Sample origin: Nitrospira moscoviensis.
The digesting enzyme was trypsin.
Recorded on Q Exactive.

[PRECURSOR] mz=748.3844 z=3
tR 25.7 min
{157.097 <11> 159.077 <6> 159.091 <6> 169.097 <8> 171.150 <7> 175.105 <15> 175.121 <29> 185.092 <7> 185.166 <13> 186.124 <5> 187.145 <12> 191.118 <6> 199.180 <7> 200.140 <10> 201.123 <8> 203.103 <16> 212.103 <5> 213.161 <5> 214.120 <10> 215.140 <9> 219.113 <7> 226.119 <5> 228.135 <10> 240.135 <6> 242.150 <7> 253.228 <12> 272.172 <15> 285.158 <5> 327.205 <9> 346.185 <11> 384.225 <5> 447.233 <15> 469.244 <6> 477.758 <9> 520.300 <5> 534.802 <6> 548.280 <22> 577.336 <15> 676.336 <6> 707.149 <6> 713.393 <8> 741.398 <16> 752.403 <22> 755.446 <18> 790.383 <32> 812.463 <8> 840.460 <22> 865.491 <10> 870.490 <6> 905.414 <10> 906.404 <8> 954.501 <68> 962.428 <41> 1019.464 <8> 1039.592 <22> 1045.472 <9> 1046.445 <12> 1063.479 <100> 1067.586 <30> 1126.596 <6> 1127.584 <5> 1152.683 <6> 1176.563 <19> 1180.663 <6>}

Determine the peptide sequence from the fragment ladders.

With m/z 748.3844 and charge 3+, the precursor has a neutral mass of 2242.131 Da.

y ions in order from the C-terminus, measured from water plus a proton (19.018):
y1 175.121: +156.103 = R
y3 346.185: +171.064 = a gap that may be G + N (this step gives no order)
y4 447.233: +101.048 = T
y5 548.280: +101.047 = T
y6 676.336: +128.056 = Q
y7 790.383: +114.047 = N
y8 905.414: +115.031 = D
y9 962.428: +57.014 = G
y10 1063.479: +101.051 = T
y11 1176.563: +113.084 = L/I
From the last y ion up to MH+: 1066.58 = an unread stretch

The b-ion series, read from the N-terminus, with a start of 1.007 (one proton):
b2 203.103: +202.096 = a gap that may be A + M, or C + V, or T + T (this step gives no order)
b? 741.398: +538.295 = an unread stretch
b? 840.460: +99.062 = V
b? 954.501: +114.041 = N
b? 1067.586: +113.085 = L/I
b? 1180.663: +113.077 = L/I

Reading, N- to C-terminus: <202.096><538.295>VNLLTGDNQTT<171.064>R (unresolved stretches are given as masses). L = Leu or Ile.

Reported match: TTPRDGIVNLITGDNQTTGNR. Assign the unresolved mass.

TT accounts for the 202.096 gap (calc. 202.095).
PRDGI accounts for the 538.295 gap (calc. 538.286).
GN accounts for the 171.064 gap (calc. 171.064).
Whole peptide: calculated 2242.130 Da, measured 2242.131.

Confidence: very high, 99%
Assigned peaks:
mz,ion
159.077,int(TG)
175.105,a2
175.121,y1
185.092,b2-H2O
185.166,int(IV-CO)
186.124,int(VN-CO)
187.145,int(IT-CO)
200.140,int(NL-CO)
203.103,b2
213.161,int(IV)
214.120,int(VN)
215.140,int(IT)
228.135,int(NL)
327.205,int(IVN)
346.185,y3
384.225,int(GIVN)
447.233,y4
469.244,b9-NH3^2
477.758,b9^2
548.280,y5
676.336,y6
713.393,a7
741.398,b7
790.383,y7
812.463,a8
840.460,b8
905.414,y8
954.501,b9
962.428,y9
1039.592,a10
1045.472,y10-H2O
1046.445,y10-NH3
1063.479,y10
1067.586,b10
1152.683,a11
1176.563,y11
1180.663,b11